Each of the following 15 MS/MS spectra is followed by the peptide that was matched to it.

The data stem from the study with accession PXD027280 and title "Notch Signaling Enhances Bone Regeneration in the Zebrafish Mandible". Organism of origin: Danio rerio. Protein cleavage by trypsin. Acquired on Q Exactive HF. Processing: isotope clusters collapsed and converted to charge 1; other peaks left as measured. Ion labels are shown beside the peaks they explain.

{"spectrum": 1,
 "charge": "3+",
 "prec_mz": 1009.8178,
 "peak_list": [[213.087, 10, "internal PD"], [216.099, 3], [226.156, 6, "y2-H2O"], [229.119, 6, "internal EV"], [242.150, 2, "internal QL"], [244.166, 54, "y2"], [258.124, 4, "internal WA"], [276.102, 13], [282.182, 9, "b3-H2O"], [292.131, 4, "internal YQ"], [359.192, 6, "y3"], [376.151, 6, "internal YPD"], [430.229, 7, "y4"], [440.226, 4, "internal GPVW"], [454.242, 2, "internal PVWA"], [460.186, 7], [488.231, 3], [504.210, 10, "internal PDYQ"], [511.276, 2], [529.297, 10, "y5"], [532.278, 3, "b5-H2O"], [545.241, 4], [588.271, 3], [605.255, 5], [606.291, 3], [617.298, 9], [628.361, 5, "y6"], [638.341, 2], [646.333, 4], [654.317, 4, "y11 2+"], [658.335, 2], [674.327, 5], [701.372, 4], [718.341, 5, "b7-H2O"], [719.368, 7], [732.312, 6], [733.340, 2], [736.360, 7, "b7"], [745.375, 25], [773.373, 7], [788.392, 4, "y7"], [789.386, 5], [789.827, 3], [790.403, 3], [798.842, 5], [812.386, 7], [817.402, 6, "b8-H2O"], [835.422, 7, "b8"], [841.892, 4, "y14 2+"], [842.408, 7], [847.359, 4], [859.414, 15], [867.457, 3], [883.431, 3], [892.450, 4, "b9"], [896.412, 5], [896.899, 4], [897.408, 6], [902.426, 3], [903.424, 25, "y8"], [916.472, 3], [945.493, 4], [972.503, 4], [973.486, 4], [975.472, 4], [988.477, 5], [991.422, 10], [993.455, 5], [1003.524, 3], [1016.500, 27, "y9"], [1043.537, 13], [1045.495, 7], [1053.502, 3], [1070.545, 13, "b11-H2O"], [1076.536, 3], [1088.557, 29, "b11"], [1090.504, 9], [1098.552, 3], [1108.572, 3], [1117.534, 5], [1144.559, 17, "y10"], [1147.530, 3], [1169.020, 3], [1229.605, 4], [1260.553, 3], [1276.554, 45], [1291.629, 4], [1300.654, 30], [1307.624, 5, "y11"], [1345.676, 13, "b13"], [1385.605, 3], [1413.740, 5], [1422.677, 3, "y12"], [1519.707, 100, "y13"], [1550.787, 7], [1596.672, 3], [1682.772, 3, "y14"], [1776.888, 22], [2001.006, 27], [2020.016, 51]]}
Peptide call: LSVYSGEVGPVWAYPDYQLDC(cam)VVADPK
Est. probability: 0.99
Precursor error: -1.9 ppm
Measured neutral mass: 3026.432 Da

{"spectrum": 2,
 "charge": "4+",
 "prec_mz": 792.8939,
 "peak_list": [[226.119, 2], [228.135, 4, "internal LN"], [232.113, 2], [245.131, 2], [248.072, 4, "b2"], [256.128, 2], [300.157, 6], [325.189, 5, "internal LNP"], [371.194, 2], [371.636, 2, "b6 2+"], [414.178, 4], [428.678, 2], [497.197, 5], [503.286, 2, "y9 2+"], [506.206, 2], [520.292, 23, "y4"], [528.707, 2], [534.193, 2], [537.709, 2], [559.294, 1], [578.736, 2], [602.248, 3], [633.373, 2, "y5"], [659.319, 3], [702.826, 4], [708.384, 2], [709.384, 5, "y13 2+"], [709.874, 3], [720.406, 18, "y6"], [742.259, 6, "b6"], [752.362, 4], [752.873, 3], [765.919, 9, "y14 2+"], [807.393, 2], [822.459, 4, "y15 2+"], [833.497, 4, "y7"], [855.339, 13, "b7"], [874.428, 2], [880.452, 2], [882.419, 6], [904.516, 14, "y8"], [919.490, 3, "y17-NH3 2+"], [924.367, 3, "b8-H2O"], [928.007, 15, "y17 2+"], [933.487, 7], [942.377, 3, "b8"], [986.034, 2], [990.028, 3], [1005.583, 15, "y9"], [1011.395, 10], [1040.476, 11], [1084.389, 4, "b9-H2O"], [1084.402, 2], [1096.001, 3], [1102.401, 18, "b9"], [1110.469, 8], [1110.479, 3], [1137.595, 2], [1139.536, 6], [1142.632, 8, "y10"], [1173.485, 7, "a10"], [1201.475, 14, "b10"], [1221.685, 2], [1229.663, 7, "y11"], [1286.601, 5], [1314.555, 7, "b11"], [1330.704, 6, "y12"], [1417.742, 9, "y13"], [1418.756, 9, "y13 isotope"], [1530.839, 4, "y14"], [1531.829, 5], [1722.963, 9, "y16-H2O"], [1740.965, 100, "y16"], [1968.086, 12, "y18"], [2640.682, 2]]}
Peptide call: SC(cam)QHNDISC(cam)VLNPILSTSHTAISLPTFR
Est. probability: 0.99
Precursor error: -0.9 ppm
Measured neutral mass: 3167.546 Da

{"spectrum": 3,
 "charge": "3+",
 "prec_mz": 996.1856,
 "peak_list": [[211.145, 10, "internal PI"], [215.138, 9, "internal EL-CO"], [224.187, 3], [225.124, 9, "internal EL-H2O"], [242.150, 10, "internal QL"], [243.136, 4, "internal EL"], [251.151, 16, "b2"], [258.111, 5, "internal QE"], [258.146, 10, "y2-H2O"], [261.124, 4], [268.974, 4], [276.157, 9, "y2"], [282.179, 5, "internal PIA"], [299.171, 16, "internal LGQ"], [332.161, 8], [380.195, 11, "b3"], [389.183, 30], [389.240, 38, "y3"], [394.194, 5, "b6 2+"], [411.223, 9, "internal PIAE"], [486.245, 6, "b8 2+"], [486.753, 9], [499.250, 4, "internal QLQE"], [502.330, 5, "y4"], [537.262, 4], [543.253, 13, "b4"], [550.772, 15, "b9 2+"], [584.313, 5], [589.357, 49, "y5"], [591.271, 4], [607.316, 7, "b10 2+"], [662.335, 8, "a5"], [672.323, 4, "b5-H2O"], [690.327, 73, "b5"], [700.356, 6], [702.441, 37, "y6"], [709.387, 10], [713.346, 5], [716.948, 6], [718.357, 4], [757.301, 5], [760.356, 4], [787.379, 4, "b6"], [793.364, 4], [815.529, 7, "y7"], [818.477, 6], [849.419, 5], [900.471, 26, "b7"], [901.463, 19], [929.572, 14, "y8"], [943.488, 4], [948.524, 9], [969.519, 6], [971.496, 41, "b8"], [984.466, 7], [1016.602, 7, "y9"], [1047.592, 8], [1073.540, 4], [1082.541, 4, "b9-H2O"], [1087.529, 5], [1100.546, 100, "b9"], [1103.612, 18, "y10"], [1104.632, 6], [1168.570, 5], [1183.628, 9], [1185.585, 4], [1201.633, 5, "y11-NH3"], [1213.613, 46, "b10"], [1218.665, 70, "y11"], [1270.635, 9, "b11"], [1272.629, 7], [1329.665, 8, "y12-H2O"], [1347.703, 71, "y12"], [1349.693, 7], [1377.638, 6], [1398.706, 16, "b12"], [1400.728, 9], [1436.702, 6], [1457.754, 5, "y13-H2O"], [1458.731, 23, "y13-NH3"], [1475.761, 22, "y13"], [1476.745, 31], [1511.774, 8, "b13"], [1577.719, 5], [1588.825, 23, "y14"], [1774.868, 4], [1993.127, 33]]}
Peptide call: LHEYFPIAELGQLQEDSSNILSILEK
Est. probability: 0.99
Precursor error: +0.5 ppm
Measured neutral mass: 2985.535 Da

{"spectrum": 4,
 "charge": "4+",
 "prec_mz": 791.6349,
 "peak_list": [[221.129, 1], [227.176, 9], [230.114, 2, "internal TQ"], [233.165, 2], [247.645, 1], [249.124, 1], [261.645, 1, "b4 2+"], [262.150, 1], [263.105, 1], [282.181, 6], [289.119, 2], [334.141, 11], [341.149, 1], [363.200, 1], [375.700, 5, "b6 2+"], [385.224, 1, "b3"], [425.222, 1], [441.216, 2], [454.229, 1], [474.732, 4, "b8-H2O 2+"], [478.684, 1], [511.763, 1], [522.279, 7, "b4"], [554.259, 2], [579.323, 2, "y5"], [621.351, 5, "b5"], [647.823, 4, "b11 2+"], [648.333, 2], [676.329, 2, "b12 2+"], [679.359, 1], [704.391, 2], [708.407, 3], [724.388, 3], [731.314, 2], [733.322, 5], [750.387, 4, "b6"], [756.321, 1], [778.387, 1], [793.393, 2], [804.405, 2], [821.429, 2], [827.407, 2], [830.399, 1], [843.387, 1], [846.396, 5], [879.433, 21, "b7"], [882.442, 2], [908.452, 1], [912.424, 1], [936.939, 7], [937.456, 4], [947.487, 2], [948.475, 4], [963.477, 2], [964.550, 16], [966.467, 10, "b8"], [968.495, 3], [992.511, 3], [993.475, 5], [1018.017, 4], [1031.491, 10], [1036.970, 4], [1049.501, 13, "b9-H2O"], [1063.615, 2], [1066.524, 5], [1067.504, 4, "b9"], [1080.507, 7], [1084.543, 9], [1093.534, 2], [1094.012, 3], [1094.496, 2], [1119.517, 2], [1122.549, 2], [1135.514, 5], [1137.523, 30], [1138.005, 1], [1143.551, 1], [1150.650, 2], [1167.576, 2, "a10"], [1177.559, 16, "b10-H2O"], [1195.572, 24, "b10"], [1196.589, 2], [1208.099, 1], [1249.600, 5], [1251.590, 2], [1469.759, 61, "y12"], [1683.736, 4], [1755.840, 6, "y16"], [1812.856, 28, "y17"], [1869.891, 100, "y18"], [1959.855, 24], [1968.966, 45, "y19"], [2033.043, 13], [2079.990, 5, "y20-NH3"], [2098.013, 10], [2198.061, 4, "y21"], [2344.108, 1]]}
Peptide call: REVHVEESTQVGGGGGDPFRDVFESFLGR
Est. probability: 0.90
Precursor error: -0.4 ppm
Measured neutral mass: 3162.510 Da

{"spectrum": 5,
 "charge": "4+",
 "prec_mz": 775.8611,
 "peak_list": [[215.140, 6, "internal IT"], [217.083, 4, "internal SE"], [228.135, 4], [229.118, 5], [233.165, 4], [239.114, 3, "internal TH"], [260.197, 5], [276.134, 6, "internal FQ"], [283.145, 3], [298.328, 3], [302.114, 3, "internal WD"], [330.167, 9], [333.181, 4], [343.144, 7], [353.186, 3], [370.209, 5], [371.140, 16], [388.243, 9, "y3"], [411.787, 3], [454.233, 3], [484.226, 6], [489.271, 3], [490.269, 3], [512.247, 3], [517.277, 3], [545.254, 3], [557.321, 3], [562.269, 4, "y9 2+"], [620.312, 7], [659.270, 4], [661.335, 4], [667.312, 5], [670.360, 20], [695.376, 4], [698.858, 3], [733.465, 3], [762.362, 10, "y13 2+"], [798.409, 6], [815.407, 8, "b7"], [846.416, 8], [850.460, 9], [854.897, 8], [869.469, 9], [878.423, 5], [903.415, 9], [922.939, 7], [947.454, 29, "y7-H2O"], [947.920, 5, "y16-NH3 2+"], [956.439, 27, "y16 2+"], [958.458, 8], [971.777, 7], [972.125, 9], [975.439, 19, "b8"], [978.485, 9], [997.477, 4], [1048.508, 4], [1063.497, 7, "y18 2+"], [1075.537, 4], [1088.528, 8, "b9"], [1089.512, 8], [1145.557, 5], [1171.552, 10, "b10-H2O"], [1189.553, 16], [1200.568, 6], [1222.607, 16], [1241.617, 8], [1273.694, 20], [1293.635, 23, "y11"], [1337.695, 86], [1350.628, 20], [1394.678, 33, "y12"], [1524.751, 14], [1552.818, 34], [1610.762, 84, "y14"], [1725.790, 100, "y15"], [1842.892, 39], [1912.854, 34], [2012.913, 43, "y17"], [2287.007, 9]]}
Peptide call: STFQTHLC(cam)ITWDSETGLTGFWEDGRR
Est. probability: 0.90
Precursor error: +0.3 ppm
Measured neutral mass: 3099.415 Da

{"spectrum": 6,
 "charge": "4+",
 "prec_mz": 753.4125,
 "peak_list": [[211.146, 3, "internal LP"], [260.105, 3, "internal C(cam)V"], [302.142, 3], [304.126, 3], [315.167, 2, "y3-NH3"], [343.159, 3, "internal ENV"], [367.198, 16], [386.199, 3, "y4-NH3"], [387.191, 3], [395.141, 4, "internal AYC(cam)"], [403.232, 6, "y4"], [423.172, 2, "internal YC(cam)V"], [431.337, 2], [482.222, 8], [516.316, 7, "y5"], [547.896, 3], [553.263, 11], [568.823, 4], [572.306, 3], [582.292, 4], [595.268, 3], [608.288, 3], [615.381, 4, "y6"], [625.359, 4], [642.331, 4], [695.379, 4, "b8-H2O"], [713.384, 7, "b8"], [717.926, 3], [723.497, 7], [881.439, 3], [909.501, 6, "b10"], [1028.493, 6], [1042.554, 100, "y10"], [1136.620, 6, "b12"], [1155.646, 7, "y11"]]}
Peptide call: LSVGADVAPVVQILAYC(cam)VLPSENVIAANK
Est. probability: 0.90
Precursor error: +0.0 ppm
Measured neutral mass: 3009.621 Da

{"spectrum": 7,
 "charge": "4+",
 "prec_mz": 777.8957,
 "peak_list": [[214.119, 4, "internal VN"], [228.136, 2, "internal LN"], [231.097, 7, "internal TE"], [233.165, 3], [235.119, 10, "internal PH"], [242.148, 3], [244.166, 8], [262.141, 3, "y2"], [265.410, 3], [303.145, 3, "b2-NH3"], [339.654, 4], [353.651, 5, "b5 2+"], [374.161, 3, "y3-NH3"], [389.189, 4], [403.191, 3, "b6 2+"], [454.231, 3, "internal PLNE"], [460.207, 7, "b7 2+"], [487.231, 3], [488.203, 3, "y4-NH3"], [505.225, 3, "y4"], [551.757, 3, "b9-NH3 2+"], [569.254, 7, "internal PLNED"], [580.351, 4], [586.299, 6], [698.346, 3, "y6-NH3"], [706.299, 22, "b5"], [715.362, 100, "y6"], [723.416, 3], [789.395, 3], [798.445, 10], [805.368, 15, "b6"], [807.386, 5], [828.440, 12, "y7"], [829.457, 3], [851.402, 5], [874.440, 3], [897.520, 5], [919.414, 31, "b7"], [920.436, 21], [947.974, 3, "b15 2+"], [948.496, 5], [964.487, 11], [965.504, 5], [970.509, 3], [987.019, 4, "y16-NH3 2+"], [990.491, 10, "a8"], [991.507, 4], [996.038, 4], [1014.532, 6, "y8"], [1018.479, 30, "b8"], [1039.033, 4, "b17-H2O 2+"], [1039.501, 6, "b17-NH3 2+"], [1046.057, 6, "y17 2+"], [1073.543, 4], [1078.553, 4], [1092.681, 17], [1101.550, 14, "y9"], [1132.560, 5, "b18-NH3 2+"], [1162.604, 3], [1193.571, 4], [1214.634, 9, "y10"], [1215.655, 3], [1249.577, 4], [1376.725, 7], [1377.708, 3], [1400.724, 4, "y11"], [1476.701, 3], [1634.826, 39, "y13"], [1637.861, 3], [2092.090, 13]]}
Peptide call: YRPEC(cam)VNVTEILPHWLSWLPLNEDK
Est. probability: 0.99
Precursor error: -0.1 ppm
Measured neutral mass: 3107.554 Da

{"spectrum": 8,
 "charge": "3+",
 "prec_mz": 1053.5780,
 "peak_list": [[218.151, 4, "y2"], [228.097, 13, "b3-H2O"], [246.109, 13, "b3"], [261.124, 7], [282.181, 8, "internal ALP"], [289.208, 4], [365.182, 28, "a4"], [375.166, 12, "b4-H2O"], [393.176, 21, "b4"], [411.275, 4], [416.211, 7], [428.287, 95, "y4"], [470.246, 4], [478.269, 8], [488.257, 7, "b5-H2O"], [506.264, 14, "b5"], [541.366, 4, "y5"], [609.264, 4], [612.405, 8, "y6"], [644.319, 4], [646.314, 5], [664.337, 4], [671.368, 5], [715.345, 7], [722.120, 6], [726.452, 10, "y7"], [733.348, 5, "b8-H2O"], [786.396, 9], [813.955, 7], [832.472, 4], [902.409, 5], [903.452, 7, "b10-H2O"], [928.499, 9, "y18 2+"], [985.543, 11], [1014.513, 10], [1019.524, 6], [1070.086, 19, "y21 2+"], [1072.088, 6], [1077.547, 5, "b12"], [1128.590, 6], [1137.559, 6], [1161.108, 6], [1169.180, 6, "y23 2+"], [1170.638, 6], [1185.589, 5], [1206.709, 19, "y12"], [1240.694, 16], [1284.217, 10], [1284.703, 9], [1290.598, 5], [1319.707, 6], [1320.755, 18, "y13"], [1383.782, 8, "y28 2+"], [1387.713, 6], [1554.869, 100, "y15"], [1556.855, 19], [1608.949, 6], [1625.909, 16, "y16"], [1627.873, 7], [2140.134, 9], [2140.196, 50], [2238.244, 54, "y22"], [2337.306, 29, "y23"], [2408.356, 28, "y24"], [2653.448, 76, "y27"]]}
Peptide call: STGFLSSAAVVGLLTEAPHNGPNLVNALPLAK
Est. probability: 0.99
Precursor error: -0.4 ppm
Measured neutral mass: 3157.712 Da

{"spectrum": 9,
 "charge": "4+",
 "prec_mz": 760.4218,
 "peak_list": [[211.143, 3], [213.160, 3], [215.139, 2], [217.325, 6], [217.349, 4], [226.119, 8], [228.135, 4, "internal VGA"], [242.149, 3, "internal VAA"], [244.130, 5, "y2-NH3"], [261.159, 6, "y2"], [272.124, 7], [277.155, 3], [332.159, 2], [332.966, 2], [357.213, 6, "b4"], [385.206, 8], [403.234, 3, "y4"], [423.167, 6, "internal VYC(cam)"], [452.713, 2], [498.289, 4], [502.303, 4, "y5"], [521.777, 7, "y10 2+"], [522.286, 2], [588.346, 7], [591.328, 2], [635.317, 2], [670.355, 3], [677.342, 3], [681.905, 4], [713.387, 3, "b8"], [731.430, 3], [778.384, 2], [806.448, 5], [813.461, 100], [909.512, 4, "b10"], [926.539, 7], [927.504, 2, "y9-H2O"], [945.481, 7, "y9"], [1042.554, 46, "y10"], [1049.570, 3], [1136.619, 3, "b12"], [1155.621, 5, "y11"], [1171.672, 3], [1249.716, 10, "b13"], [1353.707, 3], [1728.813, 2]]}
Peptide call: LSVGADVAPVVQILVYC(cam)VLPSENIVAANK
Est. probability: 0.90
Precursor error: +1.9 ppm
Measured neutral mass: 3037.658 Da

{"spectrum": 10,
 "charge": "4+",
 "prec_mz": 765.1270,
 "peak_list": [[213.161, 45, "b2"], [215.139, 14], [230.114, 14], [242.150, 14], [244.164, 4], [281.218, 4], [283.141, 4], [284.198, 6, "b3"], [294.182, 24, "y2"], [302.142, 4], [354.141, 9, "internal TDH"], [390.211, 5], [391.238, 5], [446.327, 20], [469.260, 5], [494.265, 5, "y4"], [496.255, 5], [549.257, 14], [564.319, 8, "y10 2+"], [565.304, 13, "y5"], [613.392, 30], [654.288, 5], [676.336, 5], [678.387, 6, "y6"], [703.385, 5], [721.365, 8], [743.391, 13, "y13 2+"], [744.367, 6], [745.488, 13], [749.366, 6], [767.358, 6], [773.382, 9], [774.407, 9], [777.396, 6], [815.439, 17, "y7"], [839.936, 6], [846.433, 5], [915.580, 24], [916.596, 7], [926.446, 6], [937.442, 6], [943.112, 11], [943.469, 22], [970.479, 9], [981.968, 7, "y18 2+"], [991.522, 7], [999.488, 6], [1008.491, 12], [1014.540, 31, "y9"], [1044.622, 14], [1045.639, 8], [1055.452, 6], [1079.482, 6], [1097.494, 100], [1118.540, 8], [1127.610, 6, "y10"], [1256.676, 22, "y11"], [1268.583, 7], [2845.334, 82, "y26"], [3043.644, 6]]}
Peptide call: VLATQTDHQTGGESFTQELAQHLAAEFK
Est. probability: 0.90
Precursor error: -1.6 ppm
Measured neutral mass: 3056.479 Da

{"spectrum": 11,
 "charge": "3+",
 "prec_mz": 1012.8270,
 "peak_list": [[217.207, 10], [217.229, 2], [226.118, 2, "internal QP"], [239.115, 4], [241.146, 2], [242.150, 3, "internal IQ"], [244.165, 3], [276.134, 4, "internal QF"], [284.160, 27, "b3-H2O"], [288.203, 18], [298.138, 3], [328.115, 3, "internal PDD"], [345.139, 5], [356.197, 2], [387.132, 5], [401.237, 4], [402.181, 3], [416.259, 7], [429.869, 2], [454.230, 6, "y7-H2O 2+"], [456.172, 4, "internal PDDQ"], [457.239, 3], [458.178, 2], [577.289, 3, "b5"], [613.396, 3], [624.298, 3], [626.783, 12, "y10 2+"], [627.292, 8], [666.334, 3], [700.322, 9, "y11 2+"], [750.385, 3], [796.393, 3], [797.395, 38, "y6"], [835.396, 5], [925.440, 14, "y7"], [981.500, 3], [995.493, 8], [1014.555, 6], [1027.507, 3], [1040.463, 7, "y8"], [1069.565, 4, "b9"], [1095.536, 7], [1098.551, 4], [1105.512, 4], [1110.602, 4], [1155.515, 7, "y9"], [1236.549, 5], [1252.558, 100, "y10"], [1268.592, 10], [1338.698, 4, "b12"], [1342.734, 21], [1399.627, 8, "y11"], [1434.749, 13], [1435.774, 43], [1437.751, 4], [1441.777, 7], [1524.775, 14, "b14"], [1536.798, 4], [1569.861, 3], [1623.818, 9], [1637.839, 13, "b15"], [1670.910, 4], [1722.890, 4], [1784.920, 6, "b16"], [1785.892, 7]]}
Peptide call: STIQFLLEHPTADALFPDDQPQFYSR
Est. probability: 0.90
Precursor error: -2.4 ppm
Measured neutral mass: 3035.459 Da

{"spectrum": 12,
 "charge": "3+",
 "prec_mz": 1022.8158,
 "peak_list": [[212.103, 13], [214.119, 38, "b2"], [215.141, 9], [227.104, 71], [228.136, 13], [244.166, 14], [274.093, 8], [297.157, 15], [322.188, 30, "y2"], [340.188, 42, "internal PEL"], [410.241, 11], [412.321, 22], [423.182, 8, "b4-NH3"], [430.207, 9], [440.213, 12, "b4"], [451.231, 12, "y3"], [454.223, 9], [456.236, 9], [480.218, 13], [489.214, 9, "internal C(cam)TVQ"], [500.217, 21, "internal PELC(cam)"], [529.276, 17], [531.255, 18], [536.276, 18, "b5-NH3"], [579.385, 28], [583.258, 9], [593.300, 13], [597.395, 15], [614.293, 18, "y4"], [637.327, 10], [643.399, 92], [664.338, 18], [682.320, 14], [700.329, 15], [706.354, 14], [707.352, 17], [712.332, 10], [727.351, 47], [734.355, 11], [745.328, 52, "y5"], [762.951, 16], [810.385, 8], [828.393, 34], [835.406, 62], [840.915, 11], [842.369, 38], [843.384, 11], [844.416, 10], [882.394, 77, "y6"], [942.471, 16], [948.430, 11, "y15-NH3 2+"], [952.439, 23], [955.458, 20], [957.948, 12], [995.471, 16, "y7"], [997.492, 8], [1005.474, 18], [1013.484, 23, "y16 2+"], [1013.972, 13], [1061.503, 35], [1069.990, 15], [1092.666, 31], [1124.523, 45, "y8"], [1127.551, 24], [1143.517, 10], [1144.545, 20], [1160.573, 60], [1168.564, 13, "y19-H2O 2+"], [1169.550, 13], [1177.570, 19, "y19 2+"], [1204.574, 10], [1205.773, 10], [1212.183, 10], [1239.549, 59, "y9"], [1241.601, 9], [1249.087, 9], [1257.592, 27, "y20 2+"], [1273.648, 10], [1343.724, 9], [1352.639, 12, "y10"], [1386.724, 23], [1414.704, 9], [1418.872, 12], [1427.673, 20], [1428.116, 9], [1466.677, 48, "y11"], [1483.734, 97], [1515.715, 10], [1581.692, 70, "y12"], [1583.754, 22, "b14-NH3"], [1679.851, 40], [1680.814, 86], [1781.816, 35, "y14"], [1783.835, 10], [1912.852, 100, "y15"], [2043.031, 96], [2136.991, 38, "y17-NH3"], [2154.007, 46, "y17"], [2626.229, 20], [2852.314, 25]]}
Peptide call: VNPELC(cam)TVQIMTVDNLDELHMYEFR
Est. probability: 0.99
Precursor error: -1.3 ppm
Measured neutral mass: 3065.426 Da

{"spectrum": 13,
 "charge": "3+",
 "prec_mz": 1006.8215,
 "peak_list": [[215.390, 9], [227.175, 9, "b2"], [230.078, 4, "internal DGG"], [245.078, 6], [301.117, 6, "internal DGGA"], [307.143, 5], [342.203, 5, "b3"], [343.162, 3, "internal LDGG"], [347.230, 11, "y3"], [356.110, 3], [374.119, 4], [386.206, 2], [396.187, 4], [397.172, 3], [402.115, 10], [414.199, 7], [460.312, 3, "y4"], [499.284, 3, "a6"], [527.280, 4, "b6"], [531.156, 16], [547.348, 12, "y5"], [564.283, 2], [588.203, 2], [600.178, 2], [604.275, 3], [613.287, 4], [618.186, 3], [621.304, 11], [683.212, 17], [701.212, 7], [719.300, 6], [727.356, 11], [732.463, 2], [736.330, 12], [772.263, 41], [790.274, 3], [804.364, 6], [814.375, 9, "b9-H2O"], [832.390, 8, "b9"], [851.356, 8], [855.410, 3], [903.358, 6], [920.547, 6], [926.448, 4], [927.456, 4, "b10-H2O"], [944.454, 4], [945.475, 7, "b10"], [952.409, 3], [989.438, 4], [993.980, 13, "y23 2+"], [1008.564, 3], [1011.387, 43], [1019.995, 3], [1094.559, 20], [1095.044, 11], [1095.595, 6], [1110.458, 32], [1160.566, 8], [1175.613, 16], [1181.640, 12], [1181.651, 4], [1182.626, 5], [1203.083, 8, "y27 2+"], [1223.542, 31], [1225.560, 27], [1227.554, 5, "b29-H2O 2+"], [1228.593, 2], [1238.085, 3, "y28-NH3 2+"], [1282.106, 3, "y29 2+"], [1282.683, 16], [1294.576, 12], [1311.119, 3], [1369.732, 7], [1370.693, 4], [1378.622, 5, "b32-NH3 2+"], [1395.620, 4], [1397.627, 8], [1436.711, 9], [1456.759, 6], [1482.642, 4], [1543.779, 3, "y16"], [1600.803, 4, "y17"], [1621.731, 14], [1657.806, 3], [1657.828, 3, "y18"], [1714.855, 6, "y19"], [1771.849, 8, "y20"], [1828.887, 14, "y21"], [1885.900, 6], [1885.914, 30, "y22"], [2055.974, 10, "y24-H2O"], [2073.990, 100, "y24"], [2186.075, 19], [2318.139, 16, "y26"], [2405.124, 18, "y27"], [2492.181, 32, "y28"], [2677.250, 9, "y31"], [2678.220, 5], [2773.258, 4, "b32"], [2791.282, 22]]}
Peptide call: LLDGGASSMISTGGGGGGGSSSTSSSSTKSITVK
Est. probability: 0.99
Precursor error: -1.1 ppm
Measured neutral mass: 3017.443 Da

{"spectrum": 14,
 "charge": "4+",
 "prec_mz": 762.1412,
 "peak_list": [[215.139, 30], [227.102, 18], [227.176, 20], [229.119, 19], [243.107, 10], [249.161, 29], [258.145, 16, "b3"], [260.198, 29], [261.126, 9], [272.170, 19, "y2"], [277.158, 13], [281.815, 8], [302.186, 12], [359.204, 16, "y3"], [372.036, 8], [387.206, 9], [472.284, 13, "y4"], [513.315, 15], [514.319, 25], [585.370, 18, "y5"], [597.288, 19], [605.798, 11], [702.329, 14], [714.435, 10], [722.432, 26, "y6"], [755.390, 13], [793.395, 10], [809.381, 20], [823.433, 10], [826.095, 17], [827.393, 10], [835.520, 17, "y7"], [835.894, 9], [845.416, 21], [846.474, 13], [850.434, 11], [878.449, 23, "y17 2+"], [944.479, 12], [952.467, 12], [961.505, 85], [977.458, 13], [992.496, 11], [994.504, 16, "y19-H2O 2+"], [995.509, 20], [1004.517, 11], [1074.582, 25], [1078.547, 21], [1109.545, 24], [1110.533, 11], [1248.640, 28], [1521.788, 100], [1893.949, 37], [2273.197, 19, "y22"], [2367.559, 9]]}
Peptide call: GLSGANADSGPILHSDSMASAASILHLLSPR
Est. probability: 0.90
Precursor error: +0.2 ppm
Measured neutral mass: 3044.536 Da

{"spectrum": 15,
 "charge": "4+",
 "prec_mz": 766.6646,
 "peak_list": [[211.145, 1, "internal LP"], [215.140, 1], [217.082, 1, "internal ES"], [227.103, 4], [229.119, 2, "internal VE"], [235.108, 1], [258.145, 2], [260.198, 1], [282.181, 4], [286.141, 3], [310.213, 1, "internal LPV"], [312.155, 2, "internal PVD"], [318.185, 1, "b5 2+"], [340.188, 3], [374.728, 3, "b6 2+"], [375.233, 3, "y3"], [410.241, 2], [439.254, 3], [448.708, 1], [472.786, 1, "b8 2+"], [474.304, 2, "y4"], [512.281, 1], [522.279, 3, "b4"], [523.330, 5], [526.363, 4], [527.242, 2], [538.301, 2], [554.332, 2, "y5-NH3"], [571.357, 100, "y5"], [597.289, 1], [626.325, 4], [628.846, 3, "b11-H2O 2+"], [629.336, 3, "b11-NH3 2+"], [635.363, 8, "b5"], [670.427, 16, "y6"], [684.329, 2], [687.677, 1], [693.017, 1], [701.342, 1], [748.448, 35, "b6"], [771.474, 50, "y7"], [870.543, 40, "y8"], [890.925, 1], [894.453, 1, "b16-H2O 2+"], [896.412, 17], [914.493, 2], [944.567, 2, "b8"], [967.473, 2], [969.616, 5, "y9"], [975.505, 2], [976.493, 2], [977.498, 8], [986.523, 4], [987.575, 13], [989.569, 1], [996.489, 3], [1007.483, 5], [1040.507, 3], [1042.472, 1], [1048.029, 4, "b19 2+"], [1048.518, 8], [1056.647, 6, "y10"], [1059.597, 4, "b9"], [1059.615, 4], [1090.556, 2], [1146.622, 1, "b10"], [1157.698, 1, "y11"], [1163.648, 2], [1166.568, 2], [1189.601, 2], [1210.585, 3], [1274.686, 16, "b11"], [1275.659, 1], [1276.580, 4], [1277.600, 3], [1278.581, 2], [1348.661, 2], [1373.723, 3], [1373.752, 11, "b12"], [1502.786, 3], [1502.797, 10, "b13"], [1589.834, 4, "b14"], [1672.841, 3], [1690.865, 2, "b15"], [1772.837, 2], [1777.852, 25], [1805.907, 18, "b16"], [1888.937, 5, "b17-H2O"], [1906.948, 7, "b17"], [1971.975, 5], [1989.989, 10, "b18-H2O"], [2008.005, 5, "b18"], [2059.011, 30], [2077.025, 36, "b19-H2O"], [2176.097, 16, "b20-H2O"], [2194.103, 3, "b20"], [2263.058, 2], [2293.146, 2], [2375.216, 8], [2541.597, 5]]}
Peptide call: DRLHILPVDSQVESTDTTSVVTVPVSLR
Est. probability: 0.99
Precursor error: +1.5 ppm
Measured neutral mass: 3062.629 Da